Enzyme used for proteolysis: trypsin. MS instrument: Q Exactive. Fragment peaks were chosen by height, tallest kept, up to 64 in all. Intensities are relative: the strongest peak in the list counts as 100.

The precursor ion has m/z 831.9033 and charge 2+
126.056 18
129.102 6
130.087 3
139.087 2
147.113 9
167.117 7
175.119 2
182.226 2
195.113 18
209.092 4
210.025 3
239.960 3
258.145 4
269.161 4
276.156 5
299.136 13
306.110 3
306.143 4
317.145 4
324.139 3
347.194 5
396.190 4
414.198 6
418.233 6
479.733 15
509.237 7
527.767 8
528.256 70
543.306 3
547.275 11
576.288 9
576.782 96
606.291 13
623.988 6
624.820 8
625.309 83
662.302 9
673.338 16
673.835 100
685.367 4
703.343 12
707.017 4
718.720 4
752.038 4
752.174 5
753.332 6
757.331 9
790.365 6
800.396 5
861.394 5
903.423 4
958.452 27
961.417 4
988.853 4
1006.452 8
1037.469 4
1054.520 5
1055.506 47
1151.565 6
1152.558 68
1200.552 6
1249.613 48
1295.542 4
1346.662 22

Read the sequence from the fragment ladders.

The precursor at m/z 831.9033 with charge 2+ has a neutral mass of 1661.792 Da.

For the y series, read from the C-terminus and start from water plus a proton (19.018):
y1 147.113: +128.095 = K
y2 276.156: +129.043 = E
y3 347.194: +71.038 = A
y4 418.233: +71.039 = A
y5 547.275: +129.042 = E
y6 662.302: +115.027 = possibly D
y 790.365: +128.063 = maybe Q, or A + G; order not shown
y 861.394: +71.029 = A
y 958.452: +97.058 = P
y 1055.506: +97.054 = P
y 1152.558: +97.052 = P
y 1249.613: +97.055 = P
y 1346.662: +97.049 = P
Delta (MH+ - last y): 316.14 = maybe C(+57.02) + R; order not shown

b ladder from the N-terminus, baseline proton = 1.007:
b 317.145: +316.138 = maybe C(+57.02) + R; order not shown
b 414.198: +97.053 = P

Putting the steps together: <gap 316.138>PPPPPA<gap 128.063><gap 115.027>EAAEK. This is not a full sequence.

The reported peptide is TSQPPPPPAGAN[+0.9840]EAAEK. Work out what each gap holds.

316.138: TSQ, 316.138 by calculation
128.063: GA, 128.059 by calculation
115.027: N[+0.9840], 115.027 by calculation
The whole peptide comes to 1661.790 Da, against 1661.792 measured.

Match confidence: 99%
Fragment assignments:
  147.113 y1+
  276.156 y2+
  347.194 y3+
  418.233 y4+
  547.275 y5+
  662.302 y6+
  790.365 y8+
  861.394 y9+
  958.452 y10+
  479.733 y10++
  1055.506 y11+
  528.256 y11++
  1152.558 y12+
  576.782 y12++
  1249.613 y13+
  625.309 y13++
  1346.662 y14+
  673.835 y14++
  317.145 b3+
  414.198 b4+
  129.102 y1-H2O+
  130.087 y1-NH3+
  258.145 y2-H2O+
  299.136 b3-H2O+
  396.190 b4-H2O+
  167.117 internal-PP-CO
  195.113 internal-PP
  509.237 internal-PPAGAN[+0.9840]